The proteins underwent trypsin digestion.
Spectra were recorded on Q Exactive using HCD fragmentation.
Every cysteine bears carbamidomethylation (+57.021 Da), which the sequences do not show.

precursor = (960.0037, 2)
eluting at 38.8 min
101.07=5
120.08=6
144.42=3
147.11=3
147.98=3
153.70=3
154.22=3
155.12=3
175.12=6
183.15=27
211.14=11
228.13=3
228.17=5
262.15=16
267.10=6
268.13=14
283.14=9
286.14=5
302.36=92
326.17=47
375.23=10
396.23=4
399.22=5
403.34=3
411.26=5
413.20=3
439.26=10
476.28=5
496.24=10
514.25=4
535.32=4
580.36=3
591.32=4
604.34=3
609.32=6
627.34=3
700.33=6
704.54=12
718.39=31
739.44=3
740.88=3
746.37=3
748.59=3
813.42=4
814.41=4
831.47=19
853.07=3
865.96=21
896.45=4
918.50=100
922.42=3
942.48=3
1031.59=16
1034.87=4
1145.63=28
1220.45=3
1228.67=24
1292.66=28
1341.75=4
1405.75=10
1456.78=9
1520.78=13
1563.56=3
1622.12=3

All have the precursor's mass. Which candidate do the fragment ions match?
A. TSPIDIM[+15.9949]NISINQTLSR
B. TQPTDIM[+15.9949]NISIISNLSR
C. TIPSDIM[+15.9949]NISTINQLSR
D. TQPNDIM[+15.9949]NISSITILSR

A
The counts of b and y ions that match are 18 for A, 3 for B, 13 for C and 3 for D.

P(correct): 99%
Peaks accounted for:
101.07  immonium Q
175.12  y1
183.15  int. PI-CO
211.14  int. PI
228.13  int. NI
262.15  y2
268.13  b3-H2O
286.14  b3
326.17  int. PID
375.23  y3
399.22  b4
413.20  int. SPID
439.26  int. PIDI
476.28  y4
496.24  b5-H2O
514.25  b5
604.34  y5
609.32  b6-H2O
627.34  b6
700.33  int. PIDIM[+15.9949]N
718.39  y6
831.47  y7
865.96  y15(2+)
918.50  y8
1031.59  y9
1145.63  y10
1228.67  y11-CH4SO
1292.66  y11
1341.75  y12-CH4SO
1405.75  y12
1456.78  y13-CH4SO
1520.78  y13